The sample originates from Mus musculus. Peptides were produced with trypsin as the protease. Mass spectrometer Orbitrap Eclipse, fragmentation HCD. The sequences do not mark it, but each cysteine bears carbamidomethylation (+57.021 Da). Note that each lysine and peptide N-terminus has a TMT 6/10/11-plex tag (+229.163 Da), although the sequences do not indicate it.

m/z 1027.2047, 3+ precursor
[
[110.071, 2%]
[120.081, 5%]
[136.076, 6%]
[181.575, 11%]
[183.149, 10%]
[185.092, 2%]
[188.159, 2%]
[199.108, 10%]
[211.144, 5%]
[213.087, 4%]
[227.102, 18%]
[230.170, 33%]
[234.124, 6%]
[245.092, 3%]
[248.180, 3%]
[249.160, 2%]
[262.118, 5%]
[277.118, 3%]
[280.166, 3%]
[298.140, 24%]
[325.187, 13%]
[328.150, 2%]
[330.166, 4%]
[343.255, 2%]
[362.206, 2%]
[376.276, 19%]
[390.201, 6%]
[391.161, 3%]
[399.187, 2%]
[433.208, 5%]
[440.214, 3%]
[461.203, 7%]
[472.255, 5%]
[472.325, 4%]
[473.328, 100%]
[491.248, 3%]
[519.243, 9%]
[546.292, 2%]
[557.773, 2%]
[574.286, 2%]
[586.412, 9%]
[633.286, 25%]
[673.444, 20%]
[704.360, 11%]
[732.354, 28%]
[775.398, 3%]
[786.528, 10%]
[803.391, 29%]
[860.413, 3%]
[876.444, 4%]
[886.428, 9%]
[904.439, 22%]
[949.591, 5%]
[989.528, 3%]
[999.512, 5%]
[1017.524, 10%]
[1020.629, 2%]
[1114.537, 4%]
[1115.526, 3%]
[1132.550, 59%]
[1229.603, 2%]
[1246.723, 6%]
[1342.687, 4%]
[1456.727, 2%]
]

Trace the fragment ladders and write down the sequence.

A neutral mass of 3078.592 Da follows from the precursor at m/z 1027.2047 with charge 3+.

y series, C-terminal residue first, counted from water plus a proton (19.018):
y1 376.276: +357.258 = K(+229.16)
y2 473.328: +97.052 = P
y3 586.412: +113.084 = L/I
y4 673.444: +87.032 = S
y5 786.528: +113.084 = L/I
y6 949.591: +163.063 = Y
y7 1020.629: +71.038 = A
y9 1246.723: +226.094 = a gap that could be E + P
MH+ exceeds the last y ion by 1832.88, corresponding to residues not identified by this step

b-ion series, N-terminus onward, starting at 1.007 (a proton):
b1 390.201: +389.194 = C(+57.02) with the terminal +229.16
b2 519.243: +129.042 = E
b3 633.286: +114.043 = N
b4 732.354: +99.068 = V
b5 803.391: +71.037 = A
b6 904.439: +101.048 = T
b7 1017.524: +113.085 = L/I
b8 1132.550: +115.026 = D
b9 1229.603: +97.053 = P
b10 1342.687: +113.084 = L/I
b11 1456.727: +114.040 = N

From b 1456.727, y 1246.723 and the neutral mass: 377.16 = residues not identified by this step

Combined: CENVATLDPLN<377.16><226.094>AYLSLPK. These steps give only the mass of each gap. Mass does not tell L from I, so L stands for either.

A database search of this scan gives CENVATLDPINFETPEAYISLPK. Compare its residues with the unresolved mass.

377.16 Da is FET, whose residues add up to 377.159.
226.094 Da is PE, whose residues add up to 226.095.
The whole peptide comes to 3078.599 Da, against 3078.592 measured.

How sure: 99%
Matched peaks:
ion	m/z
y1	376.276
y2	473.328
y3	586.412
y4	673.444
y5	786.528
y6	949.591
y7	1020.629
y9	1246.723
b1	390.201
b2	519.243
b3	633.286
b4	732.354
b5	803.391
b6	904.439
b7	1017.524
b8	1132.550
b9	1229.603
b10	1342.687
b11	1456.727
b6-18	886.428
b7-18	999.512
b8-18	1114.537
b8-17	1115.526
a1	362.206
a2	491.248
a4	704.360
a5	775.398
a6	876.444
a7	989.528
internal PI-28	183.149
internal DP-28	185.092
internal TP	199.108
internal PI	211.144
internal DP	213.087
internal PE	227.102
internal NF-28	234.124
internal NF	262.118
internal FE	277.118
internal PEA	298.140
internal PIN	325.187
internal ETP	328.150
internal TLD	330.166
internal NFE	391.161
internal TPEA	399.187
internal DPIN	440.214
internal PEAY	461.203
internal PINF	472.255
internal PEAYI	574.286
imm. F	120.081
imm. Y	136.076
intact tag	230.170